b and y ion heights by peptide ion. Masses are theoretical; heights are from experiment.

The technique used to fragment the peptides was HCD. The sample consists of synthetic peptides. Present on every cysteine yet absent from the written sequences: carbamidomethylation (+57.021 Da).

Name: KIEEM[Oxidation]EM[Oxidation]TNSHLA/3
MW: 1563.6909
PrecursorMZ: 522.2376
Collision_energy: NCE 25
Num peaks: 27
203.139 12 y2
242.186 12 b2
321.664 11 y6²⁺
324.157 17 b5²⁺
340.198 9 y3
371.229 25 b3
388.678 23 b6²⁺
395.182 23 y7²⁺
427.230 27 y4
459.703 10 y8²⁺
462.196 69 b7²⁺
500.271 20 b4
512.720 16 b8²⁺
533.221 11 y9²⁺
541.273 46 y5
597.742 10 y10²⁺
613.257 3 b10²⁺
642.321 100 y6
647.307 23 b5
662.263 6 y11²⁺
681.787 18 b11²⁺
718.805 7 y12²⁺
738.329 6 b12²⁺
776.349 44 b6
789.356 22 y7
918.399 7 y8
923.385 9 b7

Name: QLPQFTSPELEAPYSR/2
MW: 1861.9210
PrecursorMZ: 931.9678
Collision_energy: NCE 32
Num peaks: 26
175.119 7 y1
242.150 15 b2
262.151 4 y2
339.203 11 b3
425.214 2 y3
467.261 2 b4
522.267 41 y4
531.267 6 y9²⁺
574.783 3 y10²⁺
593.304 47 y5
614.330 2 b5
698.841 1 y12²⁺
715.377 1 b6
722.347 16 y6
762.870 1 y13²⁺
802.409 8 b7
811.396 28 y14²⁺
835.431 18 y7
867.938 1 y15²⁺
964.473 5 y8
1061.526 100 y9
1148.558 53 y10
1249.606 55 y11
1396.674 46 y12
1524.733 6 y13
1621.786 37 y14

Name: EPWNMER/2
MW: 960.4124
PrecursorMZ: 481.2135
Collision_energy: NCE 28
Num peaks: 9
175.119 26 y1
227.103 2 b2
304.162 44 y2
368.166 16 y5²⁺
416.692 29 y6²⁺
435.202 62 y3
549.245 100 y4
735.324 78 y5
832.377 2 y6

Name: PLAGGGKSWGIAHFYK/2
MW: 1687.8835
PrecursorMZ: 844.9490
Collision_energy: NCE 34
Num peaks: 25
147.113 38 y1
211.144 100 b2
282.181 30 b3
310.176 43 y2
339.203 13 b4
457.245 54 y3
581.341 16 b7
594.303 41 y4
616.830 37 b13²⁺
665.341 38 y5
690.365 18 b14²⁺
739.881 34 y14²⁺
778.425 9 y6
796.423 26 y15²⁺
835.446 52 y7
854.452 9 b9
1021.525 22 y8
1024.557 12 b11
1108.557 44 y9
1232.653 19 b13
1236.652 9 y10
1350.695 23 y12
1407.717 28 y13
1478.754 42 y14
1591.838 9 y15

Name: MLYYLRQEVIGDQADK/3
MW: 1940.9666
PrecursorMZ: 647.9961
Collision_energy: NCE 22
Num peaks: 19
147.113 1 y1
245.132 26 b2
373.688 3 y7²⁺
408.195 4 b3
461.235 1 y4
549.276 9 b8²⁺
598.810 11 b9²⁺
629.823 4 y11²⁺
633.284 15 y6
655.352 6 b10²⁺
686.365 12 y12²⁺
746.368 16 y7
767.897 24 y13²⁺
840.924 3 b14²⁺
845.436 4 y8
849.428 100 y14²⁺
905.970 13 y15²⁺
1097.545 1 b8
1196.613 6 b9

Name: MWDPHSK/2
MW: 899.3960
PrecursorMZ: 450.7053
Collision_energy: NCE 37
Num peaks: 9
147.113 10 y1
234.145 24 y2
234.632 1 y4²⁺
318.127 5 b2
371.204 37 y3
433.154 2 b3
468.257 100 y4
583.283 7 y5
769.363 7 y6

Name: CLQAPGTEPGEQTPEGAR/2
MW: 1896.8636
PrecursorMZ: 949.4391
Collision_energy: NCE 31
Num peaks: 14
175.119 14 y1
274.122 18 b2
303.178 8 y3
402.181 35 b3
473.218 15 b4
529.273 10 y5
630.321 8 y6
713.334 18 y14²⁺
748.852 7 y15²⁺
1041.496 56 y10
1271.586 6 y12
1328.608 9 y13
1425.661 100 y14
1496.698 18 y15

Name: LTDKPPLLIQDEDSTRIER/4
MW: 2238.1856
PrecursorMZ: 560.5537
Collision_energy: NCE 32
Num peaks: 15
175.119 30 y1
215.139 21 b2
326.687 19 b6²⁺
381.217 27 y6²⁺
438.730 6 y7²⁺
503.252 35 y8²⁺
560.765 88 y9²⁺
594.651 40 y15³⁺
624.794 100 y10²⁺
681.336 84 y11²⁺
737.878 36 y12²⁺
765.451 40 b7
842.947 10 y14²⁺
878.535 37 b8
891.473 34 y15²⁺

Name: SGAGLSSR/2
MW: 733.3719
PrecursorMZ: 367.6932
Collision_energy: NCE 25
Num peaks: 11
145.061 44 b2
175.119 10 y1
216.098 20 b3
231.637 3 y4²⁺
273.119 8 b4
295.666 8 y6²⁺
349.183 47 y3
462.267 22 y4
519.289 100 y5
590.326 46 y6
647.347 16 y7

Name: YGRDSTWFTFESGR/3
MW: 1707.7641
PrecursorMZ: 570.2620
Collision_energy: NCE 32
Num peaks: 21
175.119 12 y1
232.140 4 y2
298.145 6 y5²⁺
319.172 34 y3
348.669 3 y6²⁺
377.193 3 b3
433.693 8 b7²⁺
448.215 54 y4
492.220 6 b4
507.227 2 b8²⁺
557.751 3 b9²⁺
579.252 4 b5
595.283 81 y5
680.300 28 b6
696.331 100 y6
773.358 1 y13²⁺
843.400 34 y7
866.379 48 b7
1013.448 15 b8
1029.479 2 y8
1114.495 5 b9

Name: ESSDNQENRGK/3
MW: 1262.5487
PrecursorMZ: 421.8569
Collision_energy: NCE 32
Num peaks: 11
147.113 81 y1
204.134 19 y2
237.643 18 y4²⁺
366.193 39 y6²⁺
423.215 100 y7²⁺
474.278 68 y4
480.728 72 y8²⁺
524.244 65 y9²⁺
603.321 85 y5
731.379 33 y6
845.422 21 y7

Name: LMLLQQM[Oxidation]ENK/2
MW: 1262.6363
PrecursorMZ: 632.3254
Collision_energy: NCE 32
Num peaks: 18
147.113 6 y1
245.132 100 b2
261.156 10 y2
358.216 35 b3
390.198 4 y3
397.179 4 y6²⁺
453.721 6 y7²⁺
471.300 3 b4
510.263 5 y8²⁺
537.234 12 y4
575.783 2 y9²⁺
599.359 1 b5
665.292 19 y5
793.351 37 y6
906.435 42 y7
1003.495 2 b8
1019.519 42 y8
1150.559 5 y9

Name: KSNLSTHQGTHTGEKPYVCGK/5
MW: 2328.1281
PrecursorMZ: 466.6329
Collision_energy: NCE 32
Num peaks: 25
147.113 22 y1
204.134 27 y2
330.177 9 b3
362.178 58 y6²⁺
364.165 75 y3
425.877 13 y11³⁺
426.226 25 y7²⁺
443.261 9 b4
448.733 11 b8²⁺
463.233 83 y4
478.566 11 y13³⁺
519.258 29 y9²⁺
527.767 11 b10²⁺
566.939 29 y15³⁺
569.782 42 y10²⁺
600.621 18 y16³⁺
626.297 42 y5
629.632 24 y17³⁺
631.341 9 b6
667.327 37 y18³⁺
717.346 9 y13²⁺
723.349 100 y6
781.375 10 y14²⁺
851.444 12 y7
1037.508 8 y9

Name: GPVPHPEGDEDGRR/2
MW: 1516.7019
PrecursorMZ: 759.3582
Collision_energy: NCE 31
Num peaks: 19
155.081 14 b2
175.119 42 y1
351.203 4 b4
388.242 23 y3
488.262 21 b5
503.268 7 y4
515.731 14 y9²⁺
584.260 5 y10²⁺
632.311 7 y5
632.787 100 y11²⁺
714.357 8 b7
730.847 4 y13²⁺
804.359 4 y7
886.405 19 b9
1015.448 5 b10
1030.455 15 y9
1130.475 17 b11
1264.567 6 y11
1343.597 14 b13